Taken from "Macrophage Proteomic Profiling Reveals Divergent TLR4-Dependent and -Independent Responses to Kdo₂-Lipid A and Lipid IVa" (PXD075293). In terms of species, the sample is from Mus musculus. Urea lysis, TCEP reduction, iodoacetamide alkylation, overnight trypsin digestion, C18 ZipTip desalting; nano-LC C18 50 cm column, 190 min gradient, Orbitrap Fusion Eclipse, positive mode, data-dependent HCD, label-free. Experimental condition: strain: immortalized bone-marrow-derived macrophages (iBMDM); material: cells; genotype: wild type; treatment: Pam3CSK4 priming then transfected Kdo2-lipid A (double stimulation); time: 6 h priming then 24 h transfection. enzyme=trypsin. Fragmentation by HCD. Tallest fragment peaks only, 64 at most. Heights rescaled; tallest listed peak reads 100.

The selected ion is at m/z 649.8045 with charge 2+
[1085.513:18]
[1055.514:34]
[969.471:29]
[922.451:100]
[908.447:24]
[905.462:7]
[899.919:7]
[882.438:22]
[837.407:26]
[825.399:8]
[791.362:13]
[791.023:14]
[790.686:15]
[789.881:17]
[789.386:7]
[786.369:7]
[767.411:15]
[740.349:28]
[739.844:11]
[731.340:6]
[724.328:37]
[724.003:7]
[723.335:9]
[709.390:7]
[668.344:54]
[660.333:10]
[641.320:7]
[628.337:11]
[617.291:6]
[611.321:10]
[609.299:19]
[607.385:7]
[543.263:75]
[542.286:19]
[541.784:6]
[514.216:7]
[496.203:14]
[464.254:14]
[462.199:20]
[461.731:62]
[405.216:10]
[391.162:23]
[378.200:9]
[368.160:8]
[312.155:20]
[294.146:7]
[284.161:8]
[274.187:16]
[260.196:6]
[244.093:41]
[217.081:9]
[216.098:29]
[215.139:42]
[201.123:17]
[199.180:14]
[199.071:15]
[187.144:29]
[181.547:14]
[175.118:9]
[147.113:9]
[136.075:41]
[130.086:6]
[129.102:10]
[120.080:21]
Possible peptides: {"[Carbamidomethyl]-GEFAIDGYDVR": "55%", "GE[Carbamidomethyl]FAIDGYDVR": "20%", "none of these": "25%"}
The fragments leave the site open.
Neutral mass: 1297.594 Da
Marked peaks for the leading candidate:
m/z 244.09: b2
m/z 136.08: immonium Y
m/z 724.33: y6
m/z 1055.51: y9
m/z 216.10: a2
m/z 837.41: y7
m/z 908.45: y8
m/z 391.16: b3
m/z 120.08: immonium F
m/z 462.20: b4
m/z 609.30: y5
m/z 274.19: y2
m/z 175.12: y1